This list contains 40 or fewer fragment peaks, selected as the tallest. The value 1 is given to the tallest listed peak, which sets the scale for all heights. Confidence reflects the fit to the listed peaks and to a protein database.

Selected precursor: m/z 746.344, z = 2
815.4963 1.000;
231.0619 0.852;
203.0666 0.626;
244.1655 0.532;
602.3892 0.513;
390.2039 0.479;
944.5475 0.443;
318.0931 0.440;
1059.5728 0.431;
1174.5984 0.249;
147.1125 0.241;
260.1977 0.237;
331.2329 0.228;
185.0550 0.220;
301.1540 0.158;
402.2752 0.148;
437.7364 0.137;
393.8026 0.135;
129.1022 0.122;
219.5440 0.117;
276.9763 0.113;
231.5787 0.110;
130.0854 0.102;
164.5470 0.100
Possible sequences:
* DDSDDEGGVSLAAIK (prob. 99%)
Formula: C60H98N16O28
Intensity explained: 75%
Bond coverage: 10 of 14
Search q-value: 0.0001
Protein match: Another transcription unit protein (LOC113499259, A0A7E5W5H2)
Organism: Trichoplusia ni
Annotation: 147.1125 (y(1)), 260.1977 (y(2)), 331.2329 (y(3)), 402.2752 (y(4)), 602.3892 (y(6)), 815.4963 (y(9)), 944.5475 (y(10)), 1059.5728 (y(11)), 1174.5984 (y(12)), 231.0619 (b(2)), 318.0931 (b(3)), 129.1022 (y(1)-H2O), 130.0854 (y(1)-NH3), 203.0666 (a(2)), 301.1540 (int. GGVS)

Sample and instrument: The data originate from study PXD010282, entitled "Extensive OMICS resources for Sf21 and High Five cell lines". Species in the dataset: Spodoptera frugiperda and Trichoplusia ni. The sample: strain: High Five; material: cells; extract: tryptic peptides, high pH reversed-phase prefractionated; method: MaxQuant Andromeda peak list, HCD FTMS. Protease for the digest: trypsin. Charge deconvolution was applied to those fragments whose charge was readable.